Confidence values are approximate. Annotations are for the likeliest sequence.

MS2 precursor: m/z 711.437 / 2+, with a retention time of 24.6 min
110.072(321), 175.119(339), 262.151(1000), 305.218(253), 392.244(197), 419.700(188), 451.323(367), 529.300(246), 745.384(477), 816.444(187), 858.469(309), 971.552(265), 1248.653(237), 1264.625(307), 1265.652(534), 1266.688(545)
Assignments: 110.072 -> imm. H | 305.218 -> cleaved tag | 392.244 -> b(1) | 451.323 -> y(1) | 745.384 -> b(4) | 858.469 -> b(5) | 971.552 -> b(6)
Sequences that fit:
1. (tmtpro)-SHSELLK(tmtpro) - 0.98
Formula: C51[13C]14H110N12[15N]4O18 | Share of listed intensity explained: 38% | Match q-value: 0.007 | From protein: Voltage-dependent calcium channel gamma-3 subunit (Cacng3, Q9JJV5) | Location: 211-217 | Organism: Mus musculus | Neutral mass: 1420.859 Da | Order not fixed by the main ion series: H2-E4

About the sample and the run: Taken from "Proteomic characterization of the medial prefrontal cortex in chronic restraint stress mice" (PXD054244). Source species: Mus musculus. The sample: material: medial prefrontal cortex. The sample was digested using trypsin. Instrument for these spectra: Orbitrap Fusion Lumos.